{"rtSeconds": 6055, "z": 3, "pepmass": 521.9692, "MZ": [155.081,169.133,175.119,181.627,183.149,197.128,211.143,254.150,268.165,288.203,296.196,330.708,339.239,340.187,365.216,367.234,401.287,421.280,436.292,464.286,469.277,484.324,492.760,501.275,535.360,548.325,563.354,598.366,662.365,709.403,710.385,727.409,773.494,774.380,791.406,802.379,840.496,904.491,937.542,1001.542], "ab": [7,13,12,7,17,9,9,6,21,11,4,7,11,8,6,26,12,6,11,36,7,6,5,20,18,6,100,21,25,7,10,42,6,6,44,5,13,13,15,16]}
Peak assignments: 155.081 = int. PG, 169.133 = a2, 175.119 = y1, 183.149 = int. LP-CO, 197.128 = b2, 211.143 = int. LP, 254.150 = b3, 268.165 = int. PGL, 288.203 = y2, 339.239 = a4, 340.187 = int. PIE, 365.216 = int. PGLP, 367.234 = b4, 401.287 = y3, 436.292 = a5, 464.286 = b5, 469.277 = y8-CH4SO 2+, 484.324 = y4-CH4SO, 492.760 = y8-NH3 2+, 501.275 = y8 2+, 535.360 = a6, 548.325 = y4, 563.354 = b6, 598.366 = y5-CH4SO, 662.365 = y5, 727.409 = y6-CH4SO, 773.494 = b8, 774.380 = y6-NH3, 791.406 = y6, 840.496 = y7-CH4SO, 904.491 = y7, 937.542 = y8-CH4SO, 1001.542 = y8
Likeliest peptide: VPGLPVPIENM[+15.9949]ILR
Chance of being right: 98%
Other candidates: -
Error: +0.2 ppm
Explained intensity: 93%
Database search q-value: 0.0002
Residues the ladder does not order: V1-P2

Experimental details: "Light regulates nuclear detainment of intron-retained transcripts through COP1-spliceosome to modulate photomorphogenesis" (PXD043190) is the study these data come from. In terms of species, the sample is from Arabidopsis thaliana. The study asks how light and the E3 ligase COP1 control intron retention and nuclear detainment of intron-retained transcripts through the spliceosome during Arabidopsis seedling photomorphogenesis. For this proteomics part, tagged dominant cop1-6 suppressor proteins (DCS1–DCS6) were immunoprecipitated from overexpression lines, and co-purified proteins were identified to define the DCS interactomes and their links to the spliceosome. Sample details: genotype: DCS3 overexpression (HA tag); treatment: immunoprecipitation bait DCS3 (HA tag). The protease used was trypsin. Acquisition: HCD on Orbitrap Fusion.